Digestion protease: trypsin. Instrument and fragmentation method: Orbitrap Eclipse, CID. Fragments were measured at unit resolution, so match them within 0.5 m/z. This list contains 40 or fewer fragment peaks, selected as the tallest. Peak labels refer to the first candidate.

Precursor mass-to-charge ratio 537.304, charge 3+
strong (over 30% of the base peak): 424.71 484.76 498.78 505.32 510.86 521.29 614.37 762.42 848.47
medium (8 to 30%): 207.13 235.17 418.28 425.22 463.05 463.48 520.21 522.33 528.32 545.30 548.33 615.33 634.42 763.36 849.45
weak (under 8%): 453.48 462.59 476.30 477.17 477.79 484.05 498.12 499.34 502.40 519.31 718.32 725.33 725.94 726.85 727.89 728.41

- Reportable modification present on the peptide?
  Yes, it is modified: a TMTpro tag on the N-terminus.

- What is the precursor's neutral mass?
  1608.890 Da. Working: subtract the proton mass 1.00728 from the m/z, then multiply by 3.

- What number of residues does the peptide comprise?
  12 residues in total.

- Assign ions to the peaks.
    418.28 y4
  614.37 y6
  848.47 y8
  424.71 y8^2
  545.30 y10^2
  521.29 b2
  634.42 b3
  762.42 b4
  498.78 b6^2
  718.32 b11^2
  499.34 y5-H2O
  522.33 b2 13C
  615.33 y6 13C
  763.36 b4 13C
  849.45 y8 13C

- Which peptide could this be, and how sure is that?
  [TMTpro]-TDLQPHPVTAAR (firm, 99%)

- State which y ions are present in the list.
  y4, y6, y8 and y10.

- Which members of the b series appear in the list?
  b2, b3, b4, b6 and b11.